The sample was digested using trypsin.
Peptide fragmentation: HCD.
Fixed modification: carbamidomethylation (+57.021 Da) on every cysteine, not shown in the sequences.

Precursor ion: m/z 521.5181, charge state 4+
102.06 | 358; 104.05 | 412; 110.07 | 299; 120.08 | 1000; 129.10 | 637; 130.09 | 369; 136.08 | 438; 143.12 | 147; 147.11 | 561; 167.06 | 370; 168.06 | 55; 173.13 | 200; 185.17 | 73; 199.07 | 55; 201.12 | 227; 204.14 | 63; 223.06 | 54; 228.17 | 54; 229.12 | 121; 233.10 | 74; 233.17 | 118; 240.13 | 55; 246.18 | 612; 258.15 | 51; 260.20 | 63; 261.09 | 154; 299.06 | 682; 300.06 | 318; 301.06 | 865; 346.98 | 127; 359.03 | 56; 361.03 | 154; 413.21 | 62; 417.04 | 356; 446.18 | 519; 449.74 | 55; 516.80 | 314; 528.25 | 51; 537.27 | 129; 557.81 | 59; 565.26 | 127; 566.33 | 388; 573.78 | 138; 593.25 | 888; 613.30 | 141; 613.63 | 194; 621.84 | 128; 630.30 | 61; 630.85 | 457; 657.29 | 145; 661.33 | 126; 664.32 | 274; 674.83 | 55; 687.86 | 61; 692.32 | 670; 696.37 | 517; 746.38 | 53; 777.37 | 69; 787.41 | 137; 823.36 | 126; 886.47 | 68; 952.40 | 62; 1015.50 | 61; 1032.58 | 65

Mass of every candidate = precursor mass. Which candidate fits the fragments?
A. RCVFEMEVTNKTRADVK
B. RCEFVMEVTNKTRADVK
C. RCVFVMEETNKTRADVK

Candidate B: RCEFVMEVTNKTRADVK.

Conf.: almost certain, 99%
Fragment assignments:
120.08 → F immonium
593.25 → b4
692.32 → b5
129.10 → y1-H2O
246.18 → y2
147.11 → y1
446.18 → b3
696.37 → y12²⁺
630.85 → y11²⁺
104.05 → M immonium
566.33 → y10²⁺
130.09 → y1-NH3
102.06 → E immonium
516.80 → y9²⁺
664.32 → a5
201.12 → internal VT
173.13 → internal VT-CO
613.63 → b15³⁺+i
261.09 → internal ME
613.30 → b15³⁺
621.84 → y11-H2O²⁺
565.26 → a4
823.36 → b6
229.12 → internal EV
233.10 → internal ME-CO
1032.58 → y9
952.40 → b7
687.86 → y12-NH3²⁺
228.17 → y2-H2O